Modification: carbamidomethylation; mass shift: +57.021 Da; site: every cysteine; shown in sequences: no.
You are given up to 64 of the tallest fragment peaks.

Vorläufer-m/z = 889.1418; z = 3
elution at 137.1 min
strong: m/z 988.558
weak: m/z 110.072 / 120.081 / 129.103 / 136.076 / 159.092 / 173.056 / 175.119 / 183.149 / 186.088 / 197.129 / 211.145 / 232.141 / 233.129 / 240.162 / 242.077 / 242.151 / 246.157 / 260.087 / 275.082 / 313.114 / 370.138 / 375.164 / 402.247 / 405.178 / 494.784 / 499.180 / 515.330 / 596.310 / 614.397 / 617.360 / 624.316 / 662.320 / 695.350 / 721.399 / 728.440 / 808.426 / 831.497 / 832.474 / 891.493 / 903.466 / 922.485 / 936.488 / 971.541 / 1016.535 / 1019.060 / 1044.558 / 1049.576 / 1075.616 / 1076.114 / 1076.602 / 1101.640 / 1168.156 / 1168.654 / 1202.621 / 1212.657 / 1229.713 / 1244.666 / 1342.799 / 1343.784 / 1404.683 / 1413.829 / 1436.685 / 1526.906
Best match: N[Deamidated]GSAGQLSQSAHLALQLPYNVLGLGR (prob. 0.98)
PTMs: deamidation on N1
Calculated mass: 2664.3984 Da
Error: +2.0 ppm
Share of listed intensity explained: 69%
Backbone bonds with an ion: 19 of 25
Observed mass: 2664.404 Da
Annotated peaks:
mz,ion
110.072,Imm-H
136.076,Imm-Y
173.056,b2
175.119,y1
183.149,int. LP-CO
186.088,int. GQ
211.145,int. LP
232.141,y2
242.077,b3-H2O
242.151,int. QL
260.087,b3
313.114,b4-H2O
370.138,b5-H2O
375.164,int. PYN
402.247,y4
494.784,y9^2
499.180,b6-NH3
515.330,y5
614.397,y6
662.320,b14^2
728.440,y7
832.474,y15^2
891.493,y8
971.541,y9-NH3
988.558,y9
1019.060,y19^2
1075.616,y20^2
1076.114,y20^2 iso1
1101.640,y10
1168.156,y22^2
1168.654,y22^2 iso1
1212.657,y11-NH3
1229.713,y11
1342.799,y12
1413.829,y13
1526.906,y14

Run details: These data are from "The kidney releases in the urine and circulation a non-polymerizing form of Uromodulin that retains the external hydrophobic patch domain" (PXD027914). The sample is from Homo sapiens. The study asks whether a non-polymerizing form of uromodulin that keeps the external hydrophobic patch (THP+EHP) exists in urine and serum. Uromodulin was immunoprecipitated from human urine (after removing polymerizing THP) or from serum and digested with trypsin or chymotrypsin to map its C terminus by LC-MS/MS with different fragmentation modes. Experimental condition: material: urine; method: Orbitrap Exploris 480, FAIMS 3 compensation voltages, 180 min gradient. Peptides were generated by digestion with trypsin. The fragmentation method was HCD.